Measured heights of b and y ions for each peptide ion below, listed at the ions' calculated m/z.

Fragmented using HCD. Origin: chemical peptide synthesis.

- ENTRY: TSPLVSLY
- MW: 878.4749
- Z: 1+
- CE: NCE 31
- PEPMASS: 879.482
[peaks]
[399.224,100] "b4"
[691.403,33] "y6"
[498.292,27] "b5"
[295.165,17] "y2"
[286.140,16] "b3"
[585.324,12] "b6"
[481.266,7] "y4"
[189.087,6] "b2"
[698.408,6] "b7"

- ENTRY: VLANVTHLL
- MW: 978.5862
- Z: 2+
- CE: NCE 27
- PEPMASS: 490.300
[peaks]
[767.441,100] "y7"
[213.160,46] "b2"
[696.404,24] "y6"
[483.293,18] "y4"
[880.525,17] "y8"
[382.245,15] "y3"
[582.361,9] "y5"
[132.102,8] "y1"
[284.197,6] "b3"
[440.766,4] "y8^2"
[245.186,3] "y2"
[398.240,3] "b4"
[497.308,2] "b5"
[735.415,2] "b7"
[384.224,1] "y7^2"

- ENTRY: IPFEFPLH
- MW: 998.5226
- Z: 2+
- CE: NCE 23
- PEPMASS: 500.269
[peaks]
[443.727,100] "y7^2"
[789.393,17] "y6"
[886.446,11] "y7"
[156.077,10] "y1"
[844.460,7] "b7"
[642.325,6] "y5"
[211.144,5] "b2"
[513.282,5] "y4"
[366.214,4] "y3"
[395.200,3] "y6^2"
[731.376,3] "b6"
[487.255,2] "b4"
[634.324,2] "b5"
[358.213,1] "b3"

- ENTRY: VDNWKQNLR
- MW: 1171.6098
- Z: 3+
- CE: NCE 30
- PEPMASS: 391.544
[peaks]
[530.305,100] "y4"
[658.399,80] "y5"
[537.278,50] "y8^2"
[402.246,29] "y3"
[422.743,24] "y6^2"
[175.119,22] "y1"
[479.764,21] "y7^2"
[844.479,20] "y6"
[215.103,12] "b2"
[329.703,11] "y5^2"
[288.203,9] "y2"

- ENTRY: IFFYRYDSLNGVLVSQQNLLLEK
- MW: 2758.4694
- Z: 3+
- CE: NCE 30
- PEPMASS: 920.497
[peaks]
[1072.600,100] "y9"
[688.835,47] "b11^2"
[1171.668,45] "y10"
[1284.752,42] "y11"
[1376.663,38] "b11"
[1475.732,32] "b12"
[389.239,27] "y3"
[502.324,26] "y4"
[857.509,24] "y7"
[985.568,19] "y8"
[1205.599,18] "b9"
[276.155,17] "y2"
[738.370,14] "b12^2"
[1588.816,14] "b13"
[261.160,13] "b2"
[147.113,12] "y1"
[1005.483,12] "b7"
[1092.515,12] "b8"
[660.325,10] "b10^2"
[571.292,9] "b4"
[1687.884,8] "b14"
[615.408,7] "y5"
[1319.642,7] "b10"
[727.393,4] "b5"
[794.912,4] "b13^2"
[1129.584,4] "b19^2"
[408.228,3] "b3"

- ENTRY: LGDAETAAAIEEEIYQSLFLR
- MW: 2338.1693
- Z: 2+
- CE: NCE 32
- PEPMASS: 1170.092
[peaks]
[286.140,100] "b3"
[175.119,89] "y1"
[926.509,57] "y7"
[357.177,53] "b4"
[435.271,48] "y3"
[1426.721,48] "y11"
[635.388,42] "y5"
[763.446,35] "y6"
[1539.805,35] "y12"
[1168.636,29] "y9"
[1297.679,29] "y10"
[1610.842,29] "y13"
[729.341,28] "b8"
[1039.594,28] "y8"
[288.203,26] "y2"
[658.304,25] "b7"
[800.378,25] "b9"
[548.355,22] "y4"
[1681.880,21] "y14"
[486.219,19] "b5"
[587.267,16] "b6"
[171.113,15] "b2"
[1752.917,13] "y15"
[913.463,8] "b10"

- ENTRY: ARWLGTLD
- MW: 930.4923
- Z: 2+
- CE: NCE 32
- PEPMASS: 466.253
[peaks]
[685.378,100] "b6"
[134.045,30] "y1"
[247.129,29] "y2"
[584.330,27] "b5"
[527.309,16] "b4"
[798.462,15] "b7"
[228.146,9] "b2"
[343.193,5] "b6^2"
[414.225,5] "b3"

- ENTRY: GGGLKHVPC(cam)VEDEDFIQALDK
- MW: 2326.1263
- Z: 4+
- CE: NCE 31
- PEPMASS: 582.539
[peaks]
[747.338,100] "b14^2"
[574.320,61] "y5"
[625.303,39] "b12^2"
[649.378,39] "b7"
[446.261,38] "y4"
[687.404,36] "y6"
[820.872,32] "b15^2"
[262.140,24] "y2"
[689.825,18] "b13^2"
[375.224,16] "y3"
[567.790,15] "b11^2"
[147.113,13] "y1"
[503.269,11] "b10^2"
[834.472,9] "y7"
[453.734,6] "b9^2"
[1005.530,6] "b10"
[344.205,5] "y6^2"
[550.310,4] "b6"
[285.156,2] "b4"
[417.740,2] "y7^2"
[877.414,2] "b16^2"
[906.461,2] "b9"
[949.499,2] "y8"
[287.663,1] "y5^2"

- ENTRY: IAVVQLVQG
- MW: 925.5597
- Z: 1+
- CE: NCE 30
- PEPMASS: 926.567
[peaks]
[511.324,100] "b5"
[284.197,78] "b3"
[624.408,76] "b6"
[383.265,46] "b4"
[185.128,30] "b2"
[204.098,14] "y2"
[723.476,13] "b7"
[303.166,9] "y3"
[544.309,8] "y5"
[416.250,3] "y4"
[851.535,2] "b8"

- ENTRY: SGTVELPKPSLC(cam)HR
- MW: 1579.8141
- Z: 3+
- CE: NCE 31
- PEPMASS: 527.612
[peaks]
[769.377,100] "y6"
[618.830,76] "y10^2"
[497.766,66] "y8^2"
[554.308,40] "y9^2"
[668.364,39] "y11^2"
[385.192,31] "y6^2"
[994.525,23] "y8"
[246.108,20] "b3"
[718.888,16] "y12^2"
[747.398,11] "y13^2"
[175.119,10] "y1"
[449.240,10] "y7^2"
[672.325,10] "y5"
[145.061,9] "b2"
[472.209,7] "y3"
[312.178,6] "y2"
[897.472,6] "y7"
[585.293,4] "y4"
[345.177,2] "b4"
[474.219,2] "b5"

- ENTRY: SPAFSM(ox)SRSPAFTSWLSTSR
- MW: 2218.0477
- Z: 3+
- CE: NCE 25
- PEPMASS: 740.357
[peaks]
[908.936,100] "y16^2"
[982.470,90] "y17^2"
[1017.989,71] "y18^2"
[836.426,55] "y7"
[450.231,49] "y4"
[256.129,45] "b3"
[563.315,43] "y5"
[937.474,43] "y8"
[749.394,42] "y6"
[185.092,36] "b2"
[568.264,25] "b11^2"
[641.798,24] "b12^2"
[865.420,23] "y15^2"
[375.201,20] "y6^2"
[692.322,20] "b13^2"
[791.902,18] "y14^2"
[1084.542,18] "y9"
[626.820,17] "y11^2"
[403.198,16] "b4"
[735.838,13] "b14^2"
[880.398,11] "b8"
[967.430,10] "b9"
[885.419,9] "b16^2"
[1135.520,9] "b11"
[175.119,8] "y1"
[748.386,8] "y13^2"
[484.219,7] "b9^2"
[1282.589,7] "b12"
[363.199,6] "y3"
[928.935,6] "b17^2"
[469.241,5] "y8^2"
[490.230,5] "b5"
[1155.579,5] "y10"
[1252.632,5] "y11"
[1339.664,5] "y12"
[262.151,4] "y2"
[440.703,4] "b8^2"
[828.877,4] "b15^2"
[1066.515,4] "y19^2"
[1383.636,4] "b13"
[1470.668,4] "b14"

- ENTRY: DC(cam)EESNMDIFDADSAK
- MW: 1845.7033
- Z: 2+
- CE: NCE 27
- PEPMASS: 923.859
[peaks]
[753.341,100] "y7"
[981.452,93] "y9"
[1313.568,80] "y12"
[276.065,76] "b2"
[405.107,49] "b3"
[1112.493,47] "y10"
[1442.610,46] "y13"
[1226.536,45] "y11"
[606.273,42] "y6"
[866.425,35] "y8"
[534.150,32] "b4"
[491.246,26] "y5"
[305.182,25] "y3"
[1571.653,22] "y14"
[147.113,16] "y1"
[420.209,15] "y4"
[866.266,14] "b7"
[621.182,11] "b5"
[735.225,9] "b6"
[218.150,8] "y2"